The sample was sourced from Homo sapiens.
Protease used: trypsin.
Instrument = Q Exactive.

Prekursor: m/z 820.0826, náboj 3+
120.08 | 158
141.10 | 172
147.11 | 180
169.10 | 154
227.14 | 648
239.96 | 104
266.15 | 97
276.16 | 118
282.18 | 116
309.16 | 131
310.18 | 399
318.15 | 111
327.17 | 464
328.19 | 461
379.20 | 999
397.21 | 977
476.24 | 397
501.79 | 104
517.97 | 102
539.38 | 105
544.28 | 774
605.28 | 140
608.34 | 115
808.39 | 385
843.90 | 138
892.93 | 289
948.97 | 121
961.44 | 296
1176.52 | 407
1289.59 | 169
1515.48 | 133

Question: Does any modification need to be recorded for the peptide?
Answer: Affirmative: acetylation on the N-terminus.

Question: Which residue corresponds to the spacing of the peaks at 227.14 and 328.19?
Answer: A difference of 101.05 is observed; it matches threonine (T), residue mass 101.05.

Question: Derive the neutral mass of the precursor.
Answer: 2457.226 Da, which is the difference m/z − 1.00728 multiplied by 3.

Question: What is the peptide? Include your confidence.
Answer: [+42.0106]-ALTSFLPAPTQLSQDQLEAEEK
Estimated confidence: 0.99
Alternatives: n/a

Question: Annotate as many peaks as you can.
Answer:
mz,ion
120.08,F immonium
141.10,PA-CO internal
147.11,y1
169.10,PA internal
227.14,b2
266.15,PAP internal
276.16,y2
282.18,LPA internal
309.16,PTQ-H2O internal
310.18,b3-H2O
327.17,PTQ internal
328.19,b3
397.21,b4-H2O
476.24,y4
544.28,b5-H2O
605.28,y5
808.39,y14++
843.90,y15++
948.97,y17++
961.44,y8
1176.52,y10

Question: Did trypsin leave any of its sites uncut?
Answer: The peptide contains none.

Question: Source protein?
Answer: SNW domain-containing protein 1 (SNW1, Q13573), residues 2 to 23.

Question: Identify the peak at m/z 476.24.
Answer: Identity of m/z 476.24: y4 - the last 4 residues (AEEK), charge 1+.

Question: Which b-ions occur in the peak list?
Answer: b2 and b3.